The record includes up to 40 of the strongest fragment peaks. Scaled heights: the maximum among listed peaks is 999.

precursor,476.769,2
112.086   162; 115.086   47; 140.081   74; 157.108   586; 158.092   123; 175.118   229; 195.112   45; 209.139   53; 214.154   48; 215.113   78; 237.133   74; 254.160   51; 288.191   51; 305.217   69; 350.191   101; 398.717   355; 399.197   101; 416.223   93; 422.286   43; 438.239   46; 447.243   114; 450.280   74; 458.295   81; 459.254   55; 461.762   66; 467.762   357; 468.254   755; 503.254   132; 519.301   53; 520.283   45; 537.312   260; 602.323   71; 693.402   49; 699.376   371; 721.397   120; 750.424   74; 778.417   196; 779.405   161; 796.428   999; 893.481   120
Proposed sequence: RPPVSPSGR (0.99)
Bonds covered: 7 of 8 | Protein's organism: Homo sapiens | Order not shown by the fragments: P6-S7
Fragment assignments: {"112.086": "immonium R-NH3", "157.108": "y1-H2O", "158.092": "y1-NH3", "175.118": "y1", "195.112": "int(PP)", "215.113": "y2-NH3", "237.133": "b2-NH3", "254.160": "b2", "350.191": "y7(2+)", "398.717": "y8(2+)", "399.197": "y4-NH3", "416.223": "y4", "422.286": "a4", "450.280": "b4", "467.762": "precursor-H2O(2+)", "468.254": "precursor-NH3(2+)", "503.254": "y5", "519.301": "b5-H2O", "520.283": "b5-NH3", "537.312": "b5", "602.323": "y6", "693.402": "a7", "699.376": "y7", "721.397": "b7", "750.424": "a8", "778.417": "b8", "779.405": "y8-NH3", "796.428": "y8"}

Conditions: The sample is from Homo sapiens. The sample: clinical group: histologically normal; time: adult; material: frontal cortex; extract: basic reversed-phase peptide fractionation; method: basic reversed-phase fractionation, LTQ Orbitrap Elite; fraction: 14. The peptides come from proteins digested with trypsin. The peptide ions were fragmented by HCD.